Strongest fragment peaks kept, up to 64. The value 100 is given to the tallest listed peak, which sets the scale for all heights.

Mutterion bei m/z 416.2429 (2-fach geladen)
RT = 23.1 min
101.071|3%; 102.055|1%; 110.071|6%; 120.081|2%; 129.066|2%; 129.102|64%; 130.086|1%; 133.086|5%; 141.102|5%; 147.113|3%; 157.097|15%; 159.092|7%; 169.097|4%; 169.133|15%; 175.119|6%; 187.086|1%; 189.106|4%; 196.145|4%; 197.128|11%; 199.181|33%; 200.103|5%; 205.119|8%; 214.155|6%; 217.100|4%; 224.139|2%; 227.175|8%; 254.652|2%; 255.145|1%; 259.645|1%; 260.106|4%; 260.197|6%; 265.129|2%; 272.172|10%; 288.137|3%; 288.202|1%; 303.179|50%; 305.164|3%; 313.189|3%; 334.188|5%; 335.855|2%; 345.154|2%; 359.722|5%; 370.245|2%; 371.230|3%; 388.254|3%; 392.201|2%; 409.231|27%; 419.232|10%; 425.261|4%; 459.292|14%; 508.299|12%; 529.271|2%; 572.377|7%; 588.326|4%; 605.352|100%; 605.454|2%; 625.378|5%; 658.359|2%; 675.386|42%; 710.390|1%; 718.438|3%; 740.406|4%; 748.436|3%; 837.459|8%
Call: GVCLAQLK
ID confidence: 0.99
Molecular formula: C36H66N10O10S | Monoisotopic mass: 830.4684 Da | Precursor error: +3.4 ppm | Matched intensity: 30% | Bond coverage: 6 of 7 | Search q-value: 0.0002 | Protein match: Tetratricopeptide TPR_2 repeat protein (Amuc_0544, B2UP12) | Protein positions: 83-90 | Taxon: Akkermansia muciniphila
Fragment matches:
101.071|3% Q immonium; 102.055|1% none; 110.071|6% none; 120.081|2% none; 129.066|2% none; 129.102|64% a(2); 130.086|1% y(1)-17; 133.086|5% none; 141.102|5% none; 147.113|3% y(1); 157.097|15% b(2); 159.092|7% none; 169.097|4% none; 169.133|15% none; 175.119|6% none; 187.086|1% none; 189.106|4% none; 196.145|4% none; 197.128|11% none; 199.181|33% none; 200.103|5% none; 205.119|8% none; 214.155|6% none; 217.100|4% none; 224.139|2% none; 227.175|8% none; 254.652|2% none; 255.145|1% none; 259.645|1% none; 260.106|4% b(3); 260.197|6% y(2); 265.129|2% none; 272.172|10% none; 288.137|3% int CLA; 288.202|1% none; 303.179|50% none; 305.164|3% none; 313.189|3% int LAQ; 334.188|5% none; 335.855|2% none; 345.154|2% none; 359.722|5% none; 370.245|2% y(3)-18; 371.230|3% y(3)-17; 388.254|3% y(3); 392.201|2% none; 409.231|27% none; 419.232|10% none; 425.261|4% none; 459.292|14% y(4); 508.299|12% none; 529.271|2% none; 572.377|7% y(5); 588.326|4% none; 605.352|100% none; 605.454|2% none; 625.378|5% none; 658.359|2% y(6)-17; 675.386|42% y(6); 710.390|1% none; 718.438|3% none; 740.406|4% none; 748.436|3% none; 837.459|8% none

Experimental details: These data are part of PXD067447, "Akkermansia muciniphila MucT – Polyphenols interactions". This one is from Akkermansia muciniphila ATCC BAA-835. Experimental condition: strain: MucT (ATCC BAA-835); material: cells; medium: basal medium; treatment: vehicle control; time: 12 h. Proteins were proteolysed with trypsin. Instrument used: Orbitrap Exploris 480. Fragmentation used: HCD.